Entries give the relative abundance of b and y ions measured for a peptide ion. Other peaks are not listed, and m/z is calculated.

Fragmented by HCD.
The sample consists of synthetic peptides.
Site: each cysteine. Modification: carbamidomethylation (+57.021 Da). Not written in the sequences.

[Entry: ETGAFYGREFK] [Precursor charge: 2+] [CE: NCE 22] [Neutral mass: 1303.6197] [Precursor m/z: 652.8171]
# m/z,INTENSITY,Ion
147.113,0.266,y1
231.098,0.203,b2
288.119,0.137,b3
294.181,1.000,y2
359.156,0.253,b4
423.224,0.069,y3
473.743,0.083,y7++
506.225,0.186,b5
506.230,0.186,b9++
509.261,0.121,y8++
537.772,0.716,y9++
579.325,0.070,y4
588.296,0.855,y10++
636.346,0.525,y5
799.410,0.821,y6
882.410,0.098,b8
946.478,0.675,y7
1011.453,0.762,b9
1017.515,0.089,y8
1074.537,0.361,y9
1158.521,0.320,b10

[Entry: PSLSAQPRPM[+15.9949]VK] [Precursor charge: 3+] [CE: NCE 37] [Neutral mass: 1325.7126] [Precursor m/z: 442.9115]
# m/z,INTENSITY,Ion
147.113,0.307,y1
185.092,0.416,b2
246.181,0.093,y2
298.176,0.045,b3
372.215,0.074,y6++
385.208,0.053,b4
393.217,0.013,y3
419.233,0.061,b8++
436.245,0.067,y7++
456.245,0.036,b5
471.763,0.099,y8++
490.269,0.147,y4
515.279,0.257,y9++
541.277,0.027,b10++
571.821,0.056,y10++
584.304,0.013,b6
615.337,0.163,y11++
646.370,0.045,y5
743.423,1.000,y6
837.458,0.144,b8
871.482,0.177,y7
942.519,0.181,y8
1029.551,0.382,y9

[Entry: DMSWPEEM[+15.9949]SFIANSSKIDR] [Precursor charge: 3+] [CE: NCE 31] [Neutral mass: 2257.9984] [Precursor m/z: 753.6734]
# m/z,INTENSITY,Ion
175.119,0.141,y1
247.075,0.162,b2
290.146,0.023,y2
334.107,0.176,b3
403.230,0.049,y3
445.738,0.014,y8++
531.325,0.019,y4
575.814,0.014,y10++
618.357,0.019,y5
619.330,0.043,y11++
692.848,0.023,y12++
705.389,0.080,y6
757.369,0.087,y13++
819.432,0.109,y7
821.891,0.079,y14++
870.417,1.000,y15++
890.469,0.291,y8
963.457,0.079,y16++
1003.553,0.164,y9
1006.973,0.042,y17++
1150.621,0.079,y10
1237.654,0.070,y11

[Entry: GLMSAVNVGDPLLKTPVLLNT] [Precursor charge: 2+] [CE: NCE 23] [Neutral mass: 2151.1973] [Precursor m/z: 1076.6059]
# m/z,INTENSITY,Ion
234.108,0.209,y2
347.193,0.208,y3
460.222,0.326,b5
460.277,0.179,y4
559.291,0.443,b6
656.398,0.488,y6
673.334,0.134,b7
757.445,0.223,y7
772.402,0.745,b8
829.424,0.248,b9
846.971,0.292,b17++
885.540,0.266,y8
903.513,0.581,b18++
944.451,0.456,b10
960.055,0.433,b19++
998.624,0.141,y9
1017.077,0.095,b20++
1154.587,0.150,b12
1208.761,0.946,y11
1267.672,0.404,b13
1323.788,0.156,y12
1380.810,1.000,y13
1395.766,0.148,b14
1479.878,0.192,y14
1496.814,0.360,b15
1593.921,0.389,y15
1692.935,0.427,b17
1806.019,0.183,b18

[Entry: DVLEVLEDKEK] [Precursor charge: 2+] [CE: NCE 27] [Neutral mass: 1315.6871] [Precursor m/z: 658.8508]
# m/z,INTENSITY,Ion
147.113,0.092,y1
215.103,0.676,b2
276.155,0.057,y2
328.187,0.376,b3
404.250,0.166,y3
430.740,0.053,y7++
457.229,0.504,b4
495.261,0.123,y8++
519.277,0.141,y4
551.803,1.000,y9++
556.298,0.235,b5
601.337,0.098,y10++
648.320,0.331,y5
669.382,0.070,b6
761.404,0.732,y6
798.424,0.029,b7
860.472,0.690,y7
913.451,0.033,b8
989.515,0.731,y8
1102.599,0.386,y9
1170.589,0.077,b10

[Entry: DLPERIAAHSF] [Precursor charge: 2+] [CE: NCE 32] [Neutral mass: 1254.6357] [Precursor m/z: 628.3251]
# m/z,INTENSITY,Ion
166.086,0.170,y1
229.118,0.126,b2
253.118,0.292,y2
326.171,0.007,b3
390.177,0.225,y3
398.222,0.018,b7++
401.222,0.016,y7++
433.740,0.034,b8++
461.214,0.081,y4
502.270,0.514,b9++
514.270,0.808,y9++
545.786,0.571,b10++
570.812,0.383,y10++
611.315,0.060,b5
645.336,0.016,y6
724.399,0.035,b6
795.436,0.173,b7
801.437,0.036,y7
866.473,1.000,b8
930.479,0.034,y8
1003.532,0.161,b9
1027.532,0.415,y9